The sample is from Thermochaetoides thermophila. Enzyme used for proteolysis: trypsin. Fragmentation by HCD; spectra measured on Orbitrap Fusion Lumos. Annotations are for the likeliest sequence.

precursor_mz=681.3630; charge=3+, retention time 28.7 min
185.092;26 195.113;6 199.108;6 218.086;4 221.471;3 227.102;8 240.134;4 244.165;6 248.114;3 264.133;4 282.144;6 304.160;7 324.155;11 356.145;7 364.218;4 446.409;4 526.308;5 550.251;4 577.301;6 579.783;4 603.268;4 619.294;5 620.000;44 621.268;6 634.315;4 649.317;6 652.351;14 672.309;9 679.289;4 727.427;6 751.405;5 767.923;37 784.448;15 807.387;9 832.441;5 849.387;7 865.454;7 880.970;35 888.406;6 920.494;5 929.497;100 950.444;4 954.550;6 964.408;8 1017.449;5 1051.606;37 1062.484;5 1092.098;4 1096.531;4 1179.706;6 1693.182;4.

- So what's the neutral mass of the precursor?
  Result 2041.067 Da; calc: (m/z − 1.00728) × 3.

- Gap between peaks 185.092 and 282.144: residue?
  For a gap of 97.052, the match is proline (P), with residue mass 97.053.

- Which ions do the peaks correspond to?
  244.165 is y2 +PK | 727.427 is y6 | 364.218 is y6(2+) | 784.448 is y7 +G | 954.550 is y9 +GL | 1051.606 is y10 +P | 526.308 is y10(2+) | 1179.706 is y11 +K | 767.923 is y14(2+) +PEE | 832.441 is y15(2+) +E | 880.970 is y16(2+) +P | 929.497 is y17(2+) +P | 620.000 is y17(3+) | 652.351 is y18(3+) +P | 185.092 is b2 +SP | 282.144 is b3 +P | 920.494 is y17-H2O(2+) | 264.133 is b3-H2O | 195.113 is int PP | 199.108 is int PE-CO | 227.102 is int PE | 324.155 is int PPE | 356.145 is int EPE | 550.251 is int PPEPE | 679.289 is int PPEPEE

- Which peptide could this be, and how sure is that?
  SPPPEPEEKPGLGPMVRPK (confidence 0.99)